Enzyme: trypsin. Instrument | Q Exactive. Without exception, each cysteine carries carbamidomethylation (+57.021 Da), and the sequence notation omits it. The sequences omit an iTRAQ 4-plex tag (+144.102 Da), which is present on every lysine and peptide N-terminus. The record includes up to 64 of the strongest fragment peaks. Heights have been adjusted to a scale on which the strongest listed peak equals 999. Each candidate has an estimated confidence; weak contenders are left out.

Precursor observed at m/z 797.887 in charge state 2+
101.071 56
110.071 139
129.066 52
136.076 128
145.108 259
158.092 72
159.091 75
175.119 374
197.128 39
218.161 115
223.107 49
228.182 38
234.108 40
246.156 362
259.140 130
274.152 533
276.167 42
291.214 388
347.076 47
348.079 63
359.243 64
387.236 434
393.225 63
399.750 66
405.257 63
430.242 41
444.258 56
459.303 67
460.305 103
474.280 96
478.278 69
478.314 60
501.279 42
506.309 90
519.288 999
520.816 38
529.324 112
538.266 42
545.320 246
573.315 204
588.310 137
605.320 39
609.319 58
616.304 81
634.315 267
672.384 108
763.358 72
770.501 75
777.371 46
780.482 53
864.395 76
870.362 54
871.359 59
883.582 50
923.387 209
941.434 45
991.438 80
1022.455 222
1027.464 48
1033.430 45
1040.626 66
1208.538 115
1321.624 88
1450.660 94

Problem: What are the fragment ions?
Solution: intact tag = 145.108 | y(1)-NH3 = 158.092 | Imm-W = 159.091 | y(1) = 175.119 | a(1) = 246.156 | y(2)-NH3 = 259.140 | b(1) = 274.152 | y(2) = 276.167 | a(2) = 359.243 | b(2) = 387.236 | y(4)-H2O = 444.258 | y(5)-H2O = 501.279 | y(5) = 519.288 | a(3) = 545.320 | b(3) = 573.315 | y(6)-H2O = 616.304 | y(6) = 634.315 | b(4) = 672.384 | y(7) = 763.358 | y(8) = 923.387 | y(9) = 1022.455 | y(10) = 1208.538 | y(11) = 1321.624

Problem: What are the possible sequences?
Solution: ELWVCEN(deam)GSVTR, secure, 99%